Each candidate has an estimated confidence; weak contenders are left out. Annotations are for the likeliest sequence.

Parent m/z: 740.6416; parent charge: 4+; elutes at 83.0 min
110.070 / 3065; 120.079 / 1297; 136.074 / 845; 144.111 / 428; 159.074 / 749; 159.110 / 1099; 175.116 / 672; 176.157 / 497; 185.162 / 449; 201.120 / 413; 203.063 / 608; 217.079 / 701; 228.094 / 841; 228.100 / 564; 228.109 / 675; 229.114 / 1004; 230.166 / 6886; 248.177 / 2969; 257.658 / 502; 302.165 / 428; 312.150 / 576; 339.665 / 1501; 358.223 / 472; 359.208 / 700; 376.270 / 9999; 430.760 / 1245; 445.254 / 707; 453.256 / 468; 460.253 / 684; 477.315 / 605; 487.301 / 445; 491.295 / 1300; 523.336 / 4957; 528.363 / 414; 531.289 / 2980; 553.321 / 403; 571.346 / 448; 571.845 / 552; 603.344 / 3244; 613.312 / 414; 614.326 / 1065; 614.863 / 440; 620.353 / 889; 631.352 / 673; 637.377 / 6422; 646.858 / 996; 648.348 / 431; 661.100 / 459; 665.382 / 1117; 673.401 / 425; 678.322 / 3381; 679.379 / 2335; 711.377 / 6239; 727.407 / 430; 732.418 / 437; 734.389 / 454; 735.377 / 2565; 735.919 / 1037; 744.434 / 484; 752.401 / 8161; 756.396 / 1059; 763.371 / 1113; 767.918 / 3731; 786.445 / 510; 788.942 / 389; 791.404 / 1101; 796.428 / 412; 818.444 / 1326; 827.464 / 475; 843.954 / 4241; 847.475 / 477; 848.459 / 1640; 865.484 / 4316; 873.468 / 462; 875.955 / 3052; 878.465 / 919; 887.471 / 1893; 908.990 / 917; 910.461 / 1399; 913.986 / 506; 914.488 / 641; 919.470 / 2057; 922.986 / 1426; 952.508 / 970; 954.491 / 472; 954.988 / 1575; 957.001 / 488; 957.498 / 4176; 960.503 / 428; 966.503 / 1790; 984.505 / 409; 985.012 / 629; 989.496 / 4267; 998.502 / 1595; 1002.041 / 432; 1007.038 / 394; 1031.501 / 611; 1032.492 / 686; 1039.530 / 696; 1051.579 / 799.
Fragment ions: 120.079 [immonium F], 159.074 [SA internal], 201.120 [LD-CO internal], 203.063 [DS internal], 217.079 [SE internal], 229.114 [LD internal], 230.166 [intact tag], 359.208 [b(1)], 376.270 [y(1)], 460.253 [b(2)], 523.336 [y(2)], 528.363 [IGK(tmt) internal], 531.289 [b(3)], 603.344 [b(7)²⁺], 614.326 [b(4)-CH4SO], 620.353 [y(3)-NH3], 631.352 [GK(tmt)SE internal], 637.377 [y(3)], 646.858 [b(8)²⁺], 678.322 [b(4)], 711.377 [b(9)²⁺], 727.407 [b(5)-CH4SO], 734.389 [y(4)-H2O], 735.377 [y(4)-NH3], 752.401 [y(4)], 767.918 [b(10)²⁺], 791.404 [b(5)], 818.444 [b(11)²⁺], 847.475 [y(5)-H2O], 848.459 [y(5)-NH3], 865.484 [y(5)], 875.955 [b(12)²⁺], 910.461 [b(13)-H2O²⁺], 919.470 [b(13)²⁺], 954.988 [b(14)²⁺], 989.496 [b(15)-H2O²⁺], 998.502 [b(15)²⁺], 1039.530 [b(16)-NH3²⁺], 1051.579 [y(7)]
Peptide matches:
1. (tmt)-ETAM(ox)IGK(tmt)SELTDSASVLDNFK(tmt) (near certain)
Molecular formula: C120[13C]12H218N27[15N]3O43S; Mass error: -15.4 ppm; Matched intensity: 63%; Bond coverage: 19 of 20; Protein's organism: Mus musculus; Neutral mass: 2958.537 Da; Residues the ladder does not order: G6-K7

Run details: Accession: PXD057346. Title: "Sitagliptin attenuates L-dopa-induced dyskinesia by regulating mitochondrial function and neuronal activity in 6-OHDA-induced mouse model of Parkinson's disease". The sample comes from Mus musculus. Digestion of the proteins employed trypsin. Fragmentation was carried out by HCD, with Orbitrap Exploris 240 as the instrument.